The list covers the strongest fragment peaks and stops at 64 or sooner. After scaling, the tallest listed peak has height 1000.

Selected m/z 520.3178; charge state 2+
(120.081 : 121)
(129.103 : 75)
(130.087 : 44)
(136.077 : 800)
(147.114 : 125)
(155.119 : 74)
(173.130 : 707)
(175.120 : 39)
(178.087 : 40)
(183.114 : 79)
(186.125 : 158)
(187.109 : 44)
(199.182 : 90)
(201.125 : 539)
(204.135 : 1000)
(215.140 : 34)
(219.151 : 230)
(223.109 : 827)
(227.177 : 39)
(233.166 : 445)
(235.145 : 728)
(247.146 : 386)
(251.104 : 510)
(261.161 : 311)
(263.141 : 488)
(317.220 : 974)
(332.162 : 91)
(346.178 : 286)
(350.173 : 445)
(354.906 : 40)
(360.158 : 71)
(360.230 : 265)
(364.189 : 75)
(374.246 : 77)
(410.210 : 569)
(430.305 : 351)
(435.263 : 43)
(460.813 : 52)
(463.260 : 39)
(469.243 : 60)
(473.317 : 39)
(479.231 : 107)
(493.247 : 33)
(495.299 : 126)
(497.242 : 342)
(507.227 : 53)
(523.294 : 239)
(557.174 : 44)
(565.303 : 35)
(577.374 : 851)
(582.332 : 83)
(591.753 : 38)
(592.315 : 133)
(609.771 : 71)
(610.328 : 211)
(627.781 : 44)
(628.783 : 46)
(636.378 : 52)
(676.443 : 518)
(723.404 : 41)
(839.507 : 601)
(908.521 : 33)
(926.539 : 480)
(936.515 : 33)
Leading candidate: LSYVFIIGK
How sure: high, 99%
Modifications: none
Calculated monoisotopic mass: 1038.6114 Da
Mass error: +9.3 ppm
Bond coverage: 8 of 8
Species: Mytilus galloprovincialis
Measured neutral mass: 1038.621 Da
Order taken from the database: none
Marked peaks:
147.114 y1+
204.135 y2+
317.220 y3+
430.305 y4+
577.374 y5+
676.443 y6+
839.507 y7+
926.539 y8+
201.125 b2+
364.189 b3+
463.260 b4+
610.328 b5+
129.103 y1-H2O+
130.087 y1-NH3+
186.125 y2-H2O+
187.109 y2-NH3+
908.521 y8-H2O+
183.114 b2-H2O+
346.178 b3-H2O+
592.315 b5-H2O+
173.130 a2+
435.263 a4+
582.332 a5+
199.182 int. II-CO
219.151 int. VF-CO
223.109 int. SY-CO
227.177 int. II
233.166 int. FI-CO
235.145 int. YV-CO
247.146 int. VF
251.104 int. SY
261.161 int. FI
263.141 int. YV
332.162 int. SYV-H2O
350.173 int. SYV
360.230 int. VFI
374.246 int. FII
410.210 int. YVF
473.317 int. VFII
497.242 int. SYVF
523.294 int. YVFI
120.081 imm F
136.077 imm Y

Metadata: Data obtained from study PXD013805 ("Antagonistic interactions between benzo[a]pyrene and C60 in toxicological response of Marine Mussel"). The sample originates from Mytilus galloprovincialis. Experimental condition: material: digestive gland. The protease used was trypsin. MS instrument: LTQ Orbitrap Velos.